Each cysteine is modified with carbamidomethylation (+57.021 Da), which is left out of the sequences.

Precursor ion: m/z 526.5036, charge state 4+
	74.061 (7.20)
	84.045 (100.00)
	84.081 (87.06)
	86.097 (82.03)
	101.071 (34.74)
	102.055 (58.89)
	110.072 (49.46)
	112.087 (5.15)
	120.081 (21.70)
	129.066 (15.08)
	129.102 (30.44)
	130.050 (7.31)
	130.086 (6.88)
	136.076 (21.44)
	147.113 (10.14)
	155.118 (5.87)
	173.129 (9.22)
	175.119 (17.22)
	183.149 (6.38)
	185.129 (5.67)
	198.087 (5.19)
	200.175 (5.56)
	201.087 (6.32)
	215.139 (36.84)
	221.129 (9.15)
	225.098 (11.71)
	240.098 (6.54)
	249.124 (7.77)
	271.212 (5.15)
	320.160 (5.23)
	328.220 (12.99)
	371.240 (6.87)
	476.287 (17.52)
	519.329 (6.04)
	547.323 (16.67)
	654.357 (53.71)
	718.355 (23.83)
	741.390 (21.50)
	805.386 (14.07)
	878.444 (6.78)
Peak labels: imm E-H2O 84.045, imm K-NH3 84.081, imm L/I 86.097, imm E 102.055, y6-CH4SO 654.357, imm H 110.072, imm Q 101.071, y6 718.355, imm F 120.081, y7-CH4SO 741.390, b4 476.287, y1 175.119, b5 547.323, y7 805.386, imm T 74.061, y3-CH4SO 371.240, y8-CH4SO 878.444, a5 519.329, a2 200.175, int TFA 320.160, imm R-NH3 112.087
Proposed peptide: KVTFAEQGDGQHSPGEM[+15.9949]LR (0.80); KVTFAEQGDGQHSP[+15.9949]GEMLR (0.10)
These differ only in where the modification sits.
Protein: Motile sperm domain-containing protein 2-like (LOC118281058, A0A2H1WZP6); Measured neutral mass: 2101.985 Da

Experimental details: Sample species: Spodoptera frugiperda. The sample: extract: in-gel tryptic digest. Proteins were proteolysed with trypsin. The peptides were measured on Q Exactive HF. The peak lists were processed by MaxQuant, which moves fragments of known charge to their 1+ m/z.